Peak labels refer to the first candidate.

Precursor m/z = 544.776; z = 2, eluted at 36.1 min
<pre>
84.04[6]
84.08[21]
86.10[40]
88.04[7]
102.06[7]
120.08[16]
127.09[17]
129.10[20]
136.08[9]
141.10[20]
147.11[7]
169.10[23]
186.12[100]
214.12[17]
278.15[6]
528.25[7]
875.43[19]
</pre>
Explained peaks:
- 147.11: y1 +K
- 278.15: y2 +M
- 528.25: y4 +SY
- 875.43: y7 +SFL
- 214.12: b2 +NV
- 129.10: y1-H2O
- 186.12: a2
- 84.08: imm. K-NH3
- 86.10: imm. L/I
- 120.08: imm. F
- 136.08: imm. Y
Likeliest peptide: NVSFLSYMK, near certain, 99%
Backbone bonds with an ion: 4 of 8; Protein: SLPTX10 (A0A646QD99); Location: 45-53

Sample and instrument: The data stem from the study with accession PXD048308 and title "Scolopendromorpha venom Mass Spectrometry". Experimental condition: organism: Hemiscolopendra marginata; material: whole venom; extract: tryptic digest with spiked E. coli protein standards. The protease here was trypsin. These spectra were measured on Q Exactive HF.